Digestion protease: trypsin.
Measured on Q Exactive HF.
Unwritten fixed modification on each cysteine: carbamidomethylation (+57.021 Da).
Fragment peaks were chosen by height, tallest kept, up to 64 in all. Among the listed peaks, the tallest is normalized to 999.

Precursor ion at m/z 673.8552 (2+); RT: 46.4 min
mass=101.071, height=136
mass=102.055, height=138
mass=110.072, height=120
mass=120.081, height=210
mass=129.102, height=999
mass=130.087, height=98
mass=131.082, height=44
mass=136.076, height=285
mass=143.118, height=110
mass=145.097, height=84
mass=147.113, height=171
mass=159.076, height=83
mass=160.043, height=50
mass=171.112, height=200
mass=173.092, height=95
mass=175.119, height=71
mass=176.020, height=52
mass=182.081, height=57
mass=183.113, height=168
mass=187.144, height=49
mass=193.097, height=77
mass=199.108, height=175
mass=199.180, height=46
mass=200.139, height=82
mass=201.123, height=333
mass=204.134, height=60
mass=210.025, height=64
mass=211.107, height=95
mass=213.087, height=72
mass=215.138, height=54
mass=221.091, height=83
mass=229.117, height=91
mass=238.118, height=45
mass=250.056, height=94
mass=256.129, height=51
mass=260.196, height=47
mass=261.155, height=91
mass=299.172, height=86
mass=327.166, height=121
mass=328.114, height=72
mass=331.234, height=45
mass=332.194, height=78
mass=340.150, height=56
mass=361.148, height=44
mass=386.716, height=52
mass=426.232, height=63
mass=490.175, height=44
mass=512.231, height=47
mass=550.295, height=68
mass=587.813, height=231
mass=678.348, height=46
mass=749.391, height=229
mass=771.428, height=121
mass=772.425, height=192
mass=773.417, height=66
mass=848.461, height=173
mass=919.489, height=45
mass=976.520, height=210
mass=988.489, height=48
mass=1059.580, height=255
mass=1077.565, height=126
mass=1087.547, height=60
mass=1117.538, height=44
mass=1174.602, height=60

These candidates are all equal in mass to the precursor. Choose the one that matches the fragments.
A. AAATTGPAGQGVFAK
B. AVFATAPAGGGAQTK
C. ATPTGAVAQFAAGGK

Best fit: C
Compare the matched b and y ions: 1 for A, 2 for B and 13 for C.

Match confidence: near certain, 99%
Peak identities: 147.11 y_1, 204.13 y_2, 261.16 y_3, 332.19 y_4, 550.30 y_6, 678.35 y_7, 749.39 y_8, 848.46 y_9, 919.49 y_10, 976.52 y_11, 1077.57 y_12, 587.81 y_13^2, 173.09 b_2, 129.10 y_1-H2O, 130.09 y_1-NH3, 145.10 a_2, 238.12 internal-PTG-H2O, 256.13 internal-PTG, 299.17 internal-VAQ, 327.17 internal-PTGA, 426.23 internal-PTGAV, 101.07 Imm-Q, 120.08 Imm-F